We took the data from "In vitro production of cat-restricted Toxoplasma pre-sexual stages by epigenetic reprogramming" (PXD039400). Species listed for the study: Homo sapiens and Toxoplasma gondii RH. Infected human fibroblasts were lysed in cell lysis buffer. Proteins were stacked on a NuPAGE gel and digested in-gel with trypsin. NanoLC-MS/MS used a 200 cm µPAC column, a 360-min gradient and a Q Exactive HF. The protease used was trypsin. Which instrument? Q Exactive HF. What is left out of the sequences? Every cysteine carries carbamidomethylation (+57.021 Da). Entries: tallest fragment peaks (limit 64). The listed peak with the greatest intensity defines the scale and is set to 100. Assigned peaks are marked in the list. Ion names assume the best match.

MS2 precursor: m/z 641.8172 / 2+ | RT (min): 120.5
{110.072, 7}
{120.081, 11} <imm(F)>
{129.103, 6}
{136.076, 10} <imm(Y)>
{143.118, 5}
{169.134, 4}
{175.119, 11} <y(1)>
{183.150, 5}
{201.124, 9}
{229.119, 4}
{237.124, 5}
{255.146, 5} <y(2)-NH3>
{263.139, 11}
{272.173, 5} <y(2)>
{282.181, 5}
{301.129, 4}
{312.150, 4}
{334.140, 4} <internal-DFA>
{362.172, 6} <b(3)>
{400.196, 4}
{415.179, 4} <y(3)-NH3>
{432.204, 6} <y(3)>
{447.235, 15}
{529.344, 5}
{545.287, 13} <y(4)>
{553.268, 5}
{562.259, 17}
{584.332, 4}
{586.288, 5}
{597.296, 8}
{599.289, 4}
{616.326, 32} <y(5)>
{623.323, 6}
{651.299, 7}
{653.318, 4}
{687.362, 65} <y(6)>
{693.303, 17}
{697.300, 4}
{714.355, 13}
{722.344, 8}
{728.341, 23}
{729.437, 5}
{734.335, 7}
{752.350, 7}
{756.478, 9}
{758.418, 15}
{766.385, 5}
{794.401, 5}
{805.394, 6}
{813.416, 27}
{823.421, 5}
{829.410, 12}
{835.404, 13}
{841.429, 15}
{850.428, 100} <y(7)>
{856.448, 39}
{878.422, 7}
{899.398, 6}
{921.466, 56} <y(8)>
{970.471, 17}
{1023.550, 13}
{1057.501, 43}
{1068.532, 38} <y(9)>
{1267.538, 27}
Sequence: VDFAYAALCPR (99%)
Calculated monoisotopic mass: 1281.6176 Da; Explained intensity: 42%; Protein: ATPTG10-like domain-containing protein (BN1205_030960, B9PZM9); Taxon: Toxoplasma gondii; Measured neutral mass: 1281.620 Da